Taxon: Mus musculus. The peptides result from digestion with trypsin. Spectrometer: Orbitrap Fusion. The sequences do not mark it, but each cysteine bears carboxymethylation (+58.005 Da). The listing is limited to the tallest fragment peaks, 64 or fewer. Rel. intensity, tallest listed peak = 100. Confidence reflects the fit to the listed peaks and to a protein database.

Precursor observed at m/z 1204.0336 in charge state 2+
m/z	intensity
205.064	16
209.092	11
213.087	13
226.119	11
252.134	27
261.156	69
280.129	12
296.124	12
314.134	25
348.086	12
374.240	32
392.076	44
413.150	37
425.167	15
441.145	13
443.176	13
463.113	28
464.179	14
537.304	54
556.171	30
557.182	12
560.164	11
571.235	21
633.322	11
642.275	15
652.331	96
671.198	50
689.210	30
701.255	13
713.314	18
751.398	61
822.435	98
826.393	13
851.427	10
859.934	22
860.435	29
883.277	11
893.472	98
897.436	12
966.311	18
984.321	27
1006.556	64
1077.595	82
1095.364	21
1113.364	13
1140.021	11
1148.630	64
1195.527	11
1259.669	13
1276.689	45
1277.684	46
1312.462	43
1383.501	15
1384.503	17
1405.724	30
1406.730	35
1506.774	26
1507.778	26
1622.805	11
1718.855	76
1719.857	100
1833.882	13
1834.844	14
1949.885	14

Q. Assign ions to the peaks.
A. y2 at 261.156, y3 at 374.240, y4 at 537.304, y5 at 652.331, y6 at 751.398, y7 at 822.435, y8 at 893.472, y9 at 1006.556, y10 at 1077.595, y11 at 1148.630, y12 at 1276.689, y13 at 1405.724, y14 at 1506.774, y16 at 1718.855, y16^2 at 859.934, y17 at 1833.882, b6 at 689.210, y12-NH3 at 1259.669, y16-NH3^2 at 851.427, b2-H2O at 209.092, b3-H2O at 280.129, b4-H2O at 441.145, b5-H2O at 556.171, b6-H2O at 671.198, b8-H2O at 883.277, b9-H2O at 984.321, b10-H2O at 1113.364, b12-H2O at 1312.462, b13-H2O at 1383.501, prec-NH3^2 at 1195.527, DP internal at 213.087, PDT-H2O internal at 296.124, PDT internal at 314.134, ACD internal at 348.086, CDD internal at 392.076, PDTE internal at 443.176, ACDD internal at 463.113, PACDD internal at 560.164, PDTEQ internal at 571.235, PDTEQA internal at 642.275, y16^2 isotope at 860.435, y12 isotope at 1277.684, b13-H2O isotope at 1384.503, y13 isotope at 1406.730, y14 isotope at 1507.778, y16 isotope at 1719.857

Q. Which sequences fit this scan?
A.
* EPACDDPDTEQAALAAVDYINK - very high, 99%

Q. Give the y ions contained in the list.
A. y2, y3, y4, y5, y6, y7, y8, y9, y10, y11, y12, y13, y14, y16 and y17.

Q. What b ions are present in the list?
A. b6.

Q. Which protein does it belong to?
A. Alpha-2-HS-glycoprotein (AHSG, P12763, Bos taurus), residues 29 to 50.